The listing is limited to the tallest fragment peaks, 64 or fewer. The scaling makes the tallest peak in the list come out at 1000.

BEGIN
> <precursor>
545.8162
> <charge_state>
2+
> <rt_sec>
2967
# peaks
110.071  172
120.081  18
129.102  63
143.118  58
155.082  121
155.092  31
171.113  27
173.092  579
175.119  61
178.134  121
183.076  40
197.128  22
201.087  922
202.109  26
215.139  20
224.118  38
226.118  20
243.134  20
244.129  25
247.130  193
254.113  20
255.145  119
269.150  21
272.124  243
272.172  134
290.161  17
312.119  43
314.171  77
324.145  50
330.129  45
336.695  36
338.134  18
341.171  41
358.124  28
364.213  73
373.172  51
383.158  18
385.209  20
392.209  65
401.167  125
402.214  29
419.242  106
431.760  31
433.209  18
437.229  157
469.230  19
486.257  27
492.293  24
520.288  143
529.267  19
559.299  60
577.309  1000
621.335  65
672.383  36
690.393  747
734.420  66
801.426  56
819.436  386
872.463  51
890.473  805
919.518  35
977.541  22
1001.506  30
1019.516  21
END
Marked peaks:
* 175.12 = y1
* 492.29 = y4
* 621.34 = y5
* 734.42 = y6
* 431.76 = y7++
* 977.54 = y8
* 120.08 = Imm-F
Call: IDKLEAFVR
Posterior probability: 0.90
Intensity explained: 4%
Bonds covered: 6 of 8
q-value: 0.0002
Protein match: Biogenesis of lysosome-related organelles complex 1 subunit 4 (Bloc1s4, Q8VED2)
Position in protein: 134-142
Apparently also in the isolation window: AEAELGTFPR (2+, m/z 545.78): b2 201.09, b3 272.12, y2 272.17, b4 401.17, y3 419.24, y4 520.29, y5 577.31, y6 690.39, y7 819.44, y8 890.47, y9 1019.52

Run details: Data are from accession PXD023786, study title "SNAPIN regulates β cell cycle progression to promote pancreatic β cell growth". In terms of species, the sample is from Mus musculus. Digest: trypsin. The peptide ions were fragmented by HCD; the mass spectrometer was Orbitrap Fusion Lumos.